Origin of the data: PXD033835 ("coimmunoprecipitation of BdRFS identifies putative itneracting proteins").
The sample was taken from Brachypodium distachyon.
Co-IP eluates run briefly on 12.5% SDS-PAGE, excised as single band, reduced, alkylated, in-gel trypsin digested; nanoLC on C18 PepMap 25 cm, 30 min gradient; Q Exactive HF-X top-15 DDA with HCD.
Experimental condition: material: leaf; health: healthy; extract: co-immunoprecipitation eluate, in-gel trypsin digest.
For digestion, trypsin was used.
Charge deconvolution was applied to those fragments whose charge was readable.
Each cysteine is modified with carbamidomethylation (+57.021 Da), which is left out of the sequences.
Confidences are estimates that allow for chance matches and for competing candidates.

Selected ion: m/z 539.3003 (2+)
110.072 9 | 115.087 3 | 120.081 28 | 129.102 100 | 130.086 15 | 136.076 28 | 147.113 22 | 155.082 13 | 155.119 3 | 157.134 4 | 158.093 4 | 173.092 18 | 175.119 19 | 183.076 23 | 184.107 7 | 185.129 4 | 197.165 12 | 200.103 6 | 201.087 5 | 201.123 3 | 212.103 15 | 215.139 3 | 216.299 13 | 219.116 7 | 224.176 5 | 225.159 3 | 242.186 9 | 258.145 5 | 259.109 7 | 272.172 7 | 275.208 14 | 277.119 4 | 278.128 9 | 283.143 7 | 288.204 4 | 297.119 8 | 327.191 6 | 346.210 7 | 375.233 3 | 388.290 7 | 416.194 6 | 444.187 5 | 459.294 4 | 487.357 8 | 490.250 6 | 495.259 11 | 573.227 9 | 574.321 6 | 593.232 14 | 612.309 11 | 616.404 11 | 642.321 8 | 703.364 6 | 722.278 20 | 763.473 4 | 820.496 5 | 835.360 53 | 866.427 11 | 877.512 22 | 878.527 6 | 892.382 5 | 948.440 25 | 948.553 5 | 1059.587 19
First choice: EAGGFEVIKK (99%)
Mods: none; Chemical formula: C49H80N12O15; Calculated mass: 1076.5866 Da; Precursor mass error: -0.5 ppm; Share of listed intensity explained: 41%; Backbone bonds with an ion: 9 of 9; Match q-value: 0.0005; Taxon: Brachypodium distachyon; Residues whose order the peaks leave open: none
Fragment annotation:
- 120.081: imm(F)
- 129.102: y1-H2O
- 130.086: y1-NH3
- 147.113: y1
- 173.092: a2
- 183.076: b2-H2O
- 201.087: b2
- 275.208: y2
- 297.119: b4-H2O
- 388.290: y3
- 444.187: b5-H2O
- 487.357: y4
- 573.227: b6-H2O
- 616.404: y5
- 763.473: y6
- 820.496: y7
- 877.512: y8
- 948.553: y9